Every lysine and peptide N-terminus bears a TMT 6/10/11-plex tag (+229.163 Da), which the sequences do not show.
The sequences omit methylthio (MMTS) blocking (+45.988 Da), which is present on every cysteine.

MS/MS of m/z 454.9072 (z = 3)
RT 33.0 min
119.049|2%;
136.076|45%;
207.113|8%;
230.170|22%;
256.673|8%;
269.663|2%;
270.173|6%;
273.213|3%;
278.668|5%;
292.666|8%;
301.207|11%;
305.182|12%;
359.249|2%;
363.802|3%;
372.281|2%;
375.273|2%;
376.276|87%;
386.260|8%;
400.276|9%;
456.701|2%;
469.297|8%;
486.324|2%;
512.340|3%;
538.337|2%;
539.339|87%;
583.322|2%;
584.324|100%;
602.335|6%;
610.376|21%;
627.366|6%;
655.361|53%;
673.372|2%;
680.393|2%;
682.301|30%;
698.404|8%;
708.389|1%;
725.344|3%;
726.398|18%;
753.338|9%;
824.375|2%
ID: AVS(ph)DAAYK (very high, 99%)
Modifications: phosphorylation on S3
Calculated monoisotopic mass: 1361.6998 Da
Error: -0.0 ppm
Share of listed intensity explained: 85%
Bonds covered: 6 of 7
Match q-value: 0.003
Protein match: Myomesin-1 (Myom1, Q62234)
Location: 972-979
Species: Mus musculus
Observed mass: 1361.700 Da
Order not shown by the fragments: S3-D4
Fragment ions:
imm Y	136.076
tag ion	230.170
y2²⁺	270.173
a1	273.213
b1	301.207
y1-NH3	359.249
a2	372.281
y1	376.276
b2	400.276
b3-H3PO4	469.297
y2	539.339
b4-H3PO4	584.324
y3	610.376
b5-H3PO4	655.361
b4	682.301
a5	725.344
b6-H3PO4	726.398
b5	753.338
b6	824.375

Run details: Sampled organism(s): Mus musculus. Sample details: strain: C57BL/6J; material: quadriceps muscle; extract: TiO2 phosphopeptide enrichment (acetyl-lysine flow-through); sex: male; mixed groups: young, aged, aged + Corylin, pooled reference. For digestion, trypsin was used. Tandem mass spectra were obtained on Orbitrap Fusion Lumos.